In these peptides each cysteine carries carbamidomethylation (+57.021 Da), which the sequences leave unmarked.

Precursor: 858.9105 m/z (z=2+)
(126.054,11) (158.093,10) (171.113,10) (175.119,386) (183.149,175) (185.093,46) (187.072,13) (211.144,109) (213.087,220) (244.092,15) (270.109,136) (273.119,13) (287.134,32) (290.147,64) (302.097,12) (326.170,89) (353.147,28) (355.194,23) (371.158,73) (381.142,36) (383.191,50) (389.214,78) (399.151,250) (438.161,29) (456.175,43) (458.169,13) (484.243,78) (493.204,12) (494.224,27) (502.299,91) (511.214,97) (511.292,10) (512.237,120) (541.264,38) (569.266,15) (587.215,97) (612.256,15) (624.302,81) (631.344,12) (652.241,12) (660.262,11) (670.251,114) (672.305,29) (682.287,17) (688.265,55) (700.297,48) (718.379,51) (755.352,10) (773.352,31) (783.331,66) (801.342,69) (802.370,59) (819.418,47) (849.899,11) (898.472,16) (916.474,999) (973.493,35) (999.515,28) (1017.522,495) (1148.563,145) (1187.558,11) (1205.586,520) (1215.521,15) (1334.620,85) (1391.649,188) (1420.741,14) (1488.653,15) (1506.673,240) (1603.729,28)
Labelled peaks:
158.093	y1-NH3
175.119	y1
183.149	a2
185.093	int(PD-CO)
187.072	int(GE)
211.144	b2
213.087	int(PD)
244.092	int(GEG)
270.109	int(PDG)
273.119	y2-NH3
290.147	y2
302.097	int(DGE)
326.170	b3
383.191	b4
389.214	y3
399.151	int(PDGE)
456.175	int(PDGEG)
484.243	a5
494.224	b5-H2O
502.299	y4
512.237	b5
587.215	int(PDGEGM)
631.344	y5
672.305	a7
682.287	b7-H2O
700.297	b7
718.379	y6
773.352	a8
783.331	b8-H2O
801.342	b8
802.370	y15(2+)
819.418	y7
849.899	parent-H2O(2+)
898.472	y8-H2O
916.474	y8
999.515	y9-H2O
1017.522	y9
1148.563	y10
1205.586	y11
1215.521	b12
1334.620	y12
1391.649	y13
1488.653	y14-H2O
1506.673	y14
1603.729	y15
Interpretation: LPDGEGMTPTSEIVDR
Confidence in the match: 99%
PTMs: none
Molecular formula: C71H117N19O28S
Calculated monoisotopic mass: 1715.8036 Da
Precursor mass error: +1.6 ppm
Bond coverage: 15 of 15
Neutral mass: 1715.806 Da
Residues whose order the peaks leave open: none

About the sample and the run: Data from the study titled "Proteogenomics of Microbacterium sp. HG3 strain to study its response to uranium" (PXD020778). Sample origin: Microbacterium sp. Conditions of this sample: strain: HG3. Protein cleavage by trypsin. For these measurements the instrument was Q Exactive HF.